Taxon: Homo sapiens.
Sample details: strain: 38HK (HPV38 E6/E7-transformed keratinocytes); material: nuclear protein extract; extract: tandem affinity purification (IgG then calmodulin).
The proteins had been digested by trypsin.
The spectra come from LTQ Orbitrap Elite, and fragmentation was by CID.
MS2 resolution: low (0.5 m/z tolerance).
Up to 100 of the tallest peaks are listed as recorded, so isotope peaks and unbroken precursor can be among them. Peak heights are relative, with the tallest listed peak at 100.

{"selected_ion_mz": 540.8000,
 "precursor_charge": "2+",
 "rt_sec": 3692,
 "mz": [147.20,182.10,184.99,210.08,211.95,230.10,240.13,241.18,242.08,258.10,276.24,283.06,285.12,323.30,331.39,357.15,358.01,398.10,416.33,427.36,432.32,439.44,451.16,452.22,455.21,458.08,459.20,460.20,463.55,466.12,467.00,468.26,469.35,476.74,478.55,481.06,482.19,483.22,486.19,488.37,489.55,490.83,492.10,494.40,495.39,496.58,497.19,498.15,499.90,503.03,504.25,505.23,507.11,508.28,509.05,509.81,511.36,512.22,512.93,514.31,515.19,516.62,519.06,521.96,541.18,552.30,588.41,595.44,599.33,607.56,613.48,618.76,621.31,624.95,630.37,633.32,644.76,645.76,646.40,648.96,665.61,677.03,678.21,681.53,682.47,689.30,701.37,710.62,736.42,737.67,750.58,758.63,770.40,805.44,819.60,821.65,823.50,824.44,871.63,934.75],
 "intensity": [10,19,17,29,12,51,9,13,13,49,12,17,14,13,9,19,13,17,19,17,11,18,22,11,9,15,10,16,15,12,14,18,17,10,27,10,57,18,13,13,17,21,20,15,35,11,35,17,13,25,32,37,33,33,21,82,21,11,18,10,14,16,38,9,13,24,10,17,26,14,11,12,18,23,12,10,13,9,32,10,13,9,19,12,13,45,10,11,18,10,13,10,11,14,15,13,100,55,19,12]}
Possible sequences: no confident match